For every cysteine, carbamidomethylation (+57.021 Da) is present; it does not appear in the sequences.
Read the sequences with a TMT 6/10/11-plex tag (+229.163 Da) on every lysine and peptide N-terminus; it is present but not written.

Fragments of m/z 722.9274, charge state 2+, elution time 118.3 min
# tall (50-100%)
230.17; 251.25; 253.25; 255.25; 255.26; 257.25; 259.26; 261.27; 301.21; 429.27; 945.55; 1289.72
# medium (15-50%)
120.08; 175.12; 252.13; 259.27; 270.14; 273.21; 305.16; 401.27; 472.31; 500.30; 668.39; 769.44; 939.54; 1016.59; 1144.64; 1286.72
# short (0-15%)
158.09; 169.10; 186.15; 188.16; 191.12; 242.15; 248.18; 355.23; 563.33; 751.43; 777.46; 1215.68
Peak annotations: 175.12 [y1] | 563.33 [y5] | 777.46 [y7] | 945.55 [y9] | 1016.59 [y10] | 1144.64 [y11] | 301.21 [b1] | 429.27 [b2] | 500.30 [b3] | 668.39 [b5] | 769.44 [b6] | 939.54 [b8] | 158.09 [y1-NH3] | 305.16 [y2-NH3] | 751.43 [b6-H2O] | 273.21 [a1] | 401.27 [a2] | 472.31 [a3] | 242.15 [internal-GLA] | 252.13 [internal-PAT-H2O] | 270.14 [internal-PAT] | 355.23 [internal-IGLA] | 120.08 [F immonium] | 230.17 [whole tag]
Assignment: AQAPATIGLAFR
Estimated confidence: very strong
Modified residues: only the fixed ones; Error: +0.1 ppm; Share of listed intensity explained: 51%; Cleavages seen: 8 of 11; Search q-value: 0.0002; Protein's organism: Mytilus galloprovincialis; Measured neutral mass: 1443.840 Da

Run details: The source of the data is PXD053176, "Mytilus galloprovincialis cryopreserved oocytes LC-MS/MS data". The sample comes from Mytilus galloprovincialis. Experimental condition: material: oocytes; multiplexed conditions: seawater control, DMSO 1.5 M, ethylene glycol 1.5 M, each cryoprotectant with flash freezing or monitored slow freezing; fraction: 7. The protein sample was treated with trypsin for digestion. Instrument = LTQ Orbitrap Elite.